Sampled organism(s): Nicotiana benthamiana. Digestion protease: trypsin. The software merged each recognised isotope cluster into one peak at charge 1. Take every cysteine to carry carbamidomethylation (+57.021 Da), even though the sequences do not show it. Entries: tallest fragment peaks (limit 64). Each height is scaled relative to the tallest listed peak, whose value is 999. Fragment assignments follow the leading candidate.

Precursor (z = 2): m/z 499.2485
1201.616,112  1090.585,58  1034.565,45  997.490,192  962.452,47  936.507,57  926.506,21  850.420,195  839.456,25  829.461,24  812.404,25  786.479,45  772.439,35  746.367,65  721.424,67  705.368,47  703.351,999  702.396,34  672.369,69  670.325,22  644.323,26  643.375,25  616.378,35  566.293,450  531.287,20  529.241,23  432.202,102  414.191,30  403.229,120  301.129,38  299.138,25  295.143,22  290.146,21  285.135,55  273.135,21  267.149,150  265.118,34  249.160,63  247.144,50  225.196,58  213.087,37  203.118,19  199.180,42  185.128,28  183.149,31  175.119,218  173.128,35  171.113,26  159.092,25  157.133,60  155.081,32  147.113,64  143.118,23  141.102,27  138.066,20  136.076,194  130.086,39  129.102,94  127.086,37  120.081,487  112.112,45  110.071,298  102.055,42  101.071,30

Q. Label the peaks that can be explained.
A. 110.07 [H immonium]; 120.08 [F immonium]; 136.08 [Y immonium]; 175.12 [y1]; 267.15 [a2]; 273.14 [int(HY-CO)]; 285.14 [int(FH)]; 290.15 [y2]; 295.14 [b2]; 301.13 [int(HY)]; 403.23 [y3]; 414.19 [b3-H2O]; 432.20 [b3]; 529.24 [int(HYLD)]; 566.29 [y4]; 703.35 [y5]; 850.42 [y6]; 997.49 [precursor]

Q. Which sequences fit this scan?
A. FFHYLDR
Confidence: secure